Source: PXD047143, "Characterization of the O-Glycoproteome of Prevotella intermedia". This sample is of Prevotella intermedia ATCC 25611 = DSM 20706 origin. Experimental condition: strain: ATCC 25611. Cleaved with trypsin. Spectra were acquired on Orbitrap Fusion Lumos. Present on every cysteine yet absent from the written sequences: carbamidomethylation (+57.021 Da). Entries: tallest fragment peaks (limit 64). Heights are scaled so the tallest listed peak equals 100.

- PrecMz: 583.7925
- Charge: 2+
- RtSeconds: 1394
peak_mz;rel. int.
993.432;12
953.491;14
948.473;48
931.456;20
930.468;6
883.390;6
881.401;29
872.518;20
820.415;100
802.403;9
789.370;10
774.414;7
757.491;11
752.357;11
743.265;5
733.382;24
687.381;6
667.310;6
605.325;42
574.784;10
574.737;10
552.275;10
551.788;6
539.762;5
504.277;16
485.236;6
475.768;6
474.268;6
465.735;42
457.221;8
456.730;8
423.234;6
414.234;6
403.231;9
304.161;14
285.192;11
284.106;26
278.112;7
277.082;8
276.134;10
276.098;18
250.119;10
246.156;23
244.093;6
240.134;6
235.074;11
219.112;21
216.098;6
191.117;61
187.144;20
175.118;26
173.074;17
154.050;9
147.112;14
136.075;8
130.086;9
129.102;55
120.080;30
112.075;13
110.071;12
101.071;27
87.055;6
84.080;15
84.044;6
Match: AFQSQTTVER
Match confidence: 99%
Formula: C49H79N15O18; Theoretical neutral mass: 1165.5728 Da; Error: -2.0 ppm; Intensity explained: 49%; Cleavages seen: 8 of 9; From protein: Fructose-1,6-bisphosphatase class 3 (fbp, A0A2M8TLR6); Protein positions: 459-468; Taxon: Prevotella intermedia; Observed mass: 1165.570 Da
Interpreted peaks:
ion	m/z
immonium E-H2O	84.044
immonium Q	101.071
immonium F	120.080
y1	175.118
a2	191.117
internal QS	216.098
b2	219.112
internal FQ	276.134
y2	304.161
y3	403.231
y8-H2O++	465.735
y4	504.277
y9-NH3++	539.762
parent-H2O++	574.784
y5	605.325
y6	733.382
y7-H2O	802.403
y7	820.415
y8-H2O	930.468
y8	948.473